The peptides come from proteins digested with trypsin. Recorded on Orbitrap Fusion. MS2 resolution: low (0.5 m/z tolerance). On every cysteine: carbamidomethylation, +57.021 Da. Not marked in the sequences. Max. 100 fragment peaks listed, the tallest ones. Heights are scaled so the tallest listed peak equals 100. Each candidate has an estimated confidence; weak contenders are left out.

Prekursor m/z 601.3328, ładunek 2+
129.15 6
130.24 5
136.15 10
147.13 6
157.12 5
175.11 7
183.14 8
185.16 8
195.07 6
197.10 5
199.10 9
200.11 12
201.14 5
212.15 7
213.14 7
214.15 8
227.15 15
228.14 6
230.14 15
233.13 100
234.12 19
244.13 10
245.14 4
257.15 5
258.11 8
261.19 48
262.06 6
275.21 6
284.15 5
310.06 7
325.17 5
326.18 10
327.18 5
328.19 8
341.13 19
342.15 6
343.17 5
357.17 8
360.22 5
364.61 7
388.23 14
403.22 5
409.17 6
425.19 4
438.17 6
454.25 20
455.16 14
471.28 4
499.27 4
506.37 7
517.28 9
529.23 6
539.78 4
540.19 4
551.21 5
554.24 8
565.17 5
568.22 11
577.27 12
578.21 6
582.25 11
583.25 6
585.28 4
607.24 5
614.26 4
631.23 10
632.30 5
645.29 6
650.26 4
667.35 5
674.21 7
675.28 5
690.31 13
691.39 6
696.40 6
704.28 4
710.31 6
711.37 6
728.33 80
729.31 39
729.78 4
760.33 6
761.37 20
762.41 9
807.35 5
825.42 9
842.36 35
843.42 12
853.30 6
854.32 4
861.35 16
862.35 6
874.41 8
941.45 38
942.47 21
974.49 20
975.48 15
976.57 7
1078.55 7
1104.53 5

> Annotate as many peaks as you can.
147.13 y1, 275.21 y2, 388.23 y3, 517.28 y4, 631.23 y5, 728.33 y6, 842.36 y7, 941.45 y8, 261.19 b2, 360.22 b3, 257.15 y2-H2O, 258.11 y2-NH3, 499.27 y4-H2O, 614.26 y5-NH3, 710.31 y6-H2O, 711.37 y6-NH3, 825.42 y7-NH3, 244.13 b2-NH3, 554.24 b5-NH3, 667.35 b6-H2O, 233.13 a2, 632.30 y5 M+1, 729.31 y6 M+1, 843.42 y7 M+1, 942.47 y8 M+1

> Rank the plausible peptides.
FIVNPNELQK
How sure: 99%
Close rivals: none

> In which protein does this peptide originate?
UPF0182 protein Tery_4385 (Tery_4385, Q10WK0), residues 296 to 305.

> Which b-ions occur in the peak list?
b2 and b3.

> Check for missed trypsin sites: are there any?
No.